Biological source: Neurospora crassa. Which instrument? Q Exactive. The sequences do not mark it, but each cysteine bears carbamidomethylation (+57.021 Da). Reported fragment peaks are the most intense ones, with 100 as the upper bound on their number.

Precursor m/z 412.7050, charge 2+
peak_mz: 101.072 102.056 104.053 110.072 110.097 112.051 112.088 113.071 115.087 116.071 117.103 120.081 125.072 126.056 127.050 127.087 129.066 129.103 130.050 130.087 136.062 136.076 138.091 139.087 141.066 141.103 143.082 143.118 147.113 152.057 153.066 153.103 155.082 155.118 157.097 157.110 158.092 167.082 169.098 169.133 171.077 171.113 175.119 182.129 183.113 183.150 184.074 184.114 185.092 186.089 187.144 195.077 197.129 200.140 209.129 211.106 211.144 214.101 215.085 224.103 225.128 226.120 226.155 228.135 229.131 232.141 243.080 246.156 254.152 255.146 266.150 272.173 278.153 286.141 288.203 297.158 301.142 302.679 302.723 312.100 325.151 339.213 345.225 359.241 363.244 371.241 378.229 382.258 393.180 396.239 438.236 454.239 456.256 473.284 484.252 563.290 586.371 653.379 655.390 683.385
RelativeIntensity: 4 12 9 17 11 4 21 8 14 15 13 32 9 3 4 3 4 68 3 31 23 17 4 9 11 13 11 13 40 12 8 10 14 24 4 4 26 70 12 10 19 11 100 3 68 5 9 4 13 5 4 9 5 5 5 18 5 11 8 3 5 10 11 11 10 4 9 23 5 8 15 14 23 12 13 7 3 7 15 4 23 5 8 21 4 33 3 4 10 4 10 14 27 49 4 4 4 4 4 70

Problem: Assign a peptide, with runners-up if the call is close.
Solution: {"AS[Phospho]LNLAR": 0.99}

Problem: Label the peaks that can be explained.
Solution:
- 175.119: y1+
- 473.284: y4+
- 456.256: y4-NH3+
- 158.092: y1-NH3+
- 246.156: y2+
- 112.088: imm(R-NH3)
- 359.241: y3+
- 141.066: b2-H3PO4+
- 229.131: y2-NH3+
- 254.152: b3-H3PO4+
- 157.110: y1-H2O+
- 586.371: y5+
- 655.390: y6-H3PO4+

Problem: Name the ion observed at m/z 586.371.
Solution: The signal at m/z 586.371 is annotated y5+: the last 5 residues (LNLAR), charge 1+.

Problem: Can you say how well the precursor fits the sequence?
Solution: The m/z should be 412.7049 in theory, so the error is +0.2 ppm.